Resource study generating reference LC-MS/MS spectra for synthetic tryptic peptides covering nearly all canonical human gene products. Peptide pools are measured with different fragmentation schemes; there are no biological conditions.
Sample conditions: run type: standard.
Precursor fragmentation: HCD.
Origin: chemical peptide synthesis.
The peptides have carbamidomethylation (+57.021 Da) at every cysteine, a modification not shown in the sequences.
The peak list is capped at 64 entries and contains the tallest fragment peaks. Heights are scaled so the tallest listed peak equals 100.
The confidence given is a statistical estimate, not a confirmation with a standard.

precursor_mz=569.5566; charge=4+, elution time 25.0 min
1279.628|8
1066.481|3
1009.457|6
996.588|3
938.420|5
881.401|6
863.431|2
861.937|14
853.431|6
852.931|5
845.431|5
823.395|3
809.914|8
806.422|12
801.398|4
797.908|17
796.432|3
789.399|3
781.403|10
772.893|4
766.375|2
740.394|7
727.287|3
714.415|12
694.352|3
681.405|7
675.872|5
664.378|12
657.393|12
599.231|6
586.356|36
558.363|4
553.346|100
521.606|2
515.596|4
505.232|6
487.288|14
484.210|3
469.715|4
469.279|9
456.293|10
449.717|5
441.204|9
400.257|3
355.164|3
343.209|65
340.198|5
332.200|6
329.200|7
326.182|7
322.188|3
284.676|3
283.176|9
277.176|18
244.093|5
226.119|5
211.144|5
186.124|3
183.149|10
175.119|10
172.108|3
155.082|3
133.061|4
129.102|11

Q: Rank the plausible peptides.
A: KASLSVAGPGKPQEEDQPLPAR
Match probability: 0.99

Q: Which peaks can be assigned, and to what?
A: 155.082 -> int. GP | 172.108 -> y3++ | 175.119 -> y1 | 183.149 -> int. PL-CO | 186.124 -> int. GK | 211.144 -> int. PL | 226.119 -> int. PQ | 244.093 -> int. DQ | 277.176 -> y5++ | 283.176 -> int. PGK | 284.676 -> b6-H2O++ | 326.182 -> y3-NH3 | 329.200 -> b7++ | 340.198 -> int. GPGK | 343.209 -> y3 | 355.164 -> int. PQE | 400.257 -> b4 | 456.293 -> y4 | 469.279 -> b5-H2O | 487.288 -> b5 | 553.346 -> y5 | 558.363 -> a6 | 586.356 -> b6 | 599.231 -> int. PQEED | 657.393 -> b7 | 664.378 -> y6-NH3 | 675.872 -> b14++ | 681.405 -> y6 | 714.415 -> b8 | 727.287 -> int. PQEEDQ | 740.394 -> b15++ | 772.893 -> y14-NH3++ | 781.403 -> y14++ | 789.399 -> b16-NH3++ | 796.432 -> y7 | 797.908 -> b16++ | 801.398 -> y15-NH3++ | 809.914 -> y15++ | 845.431 -> y16++ | 852.931 -> b17-H2O++ | 853.431 -> b17-NH3++ | 861.937 -> b17++ | 996.588 -> b11 | 1279.628 -> y11

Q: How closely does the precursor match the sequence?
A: The m/z should be 569.5565 in theory, so the error is +0.2 ppm.

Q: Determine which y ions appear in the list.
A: y1, y3, y4, y5, y6, y7, y11, y14, y15 and y16.

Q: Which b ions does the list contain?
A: b4, b5, b6, b7, b8, b11, b14, b15, b16 and b17.

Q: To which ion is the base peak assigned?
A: The annotation at m/z 553.346 is y5, which stands for the last 5 residues (PLPAR), charge 1+.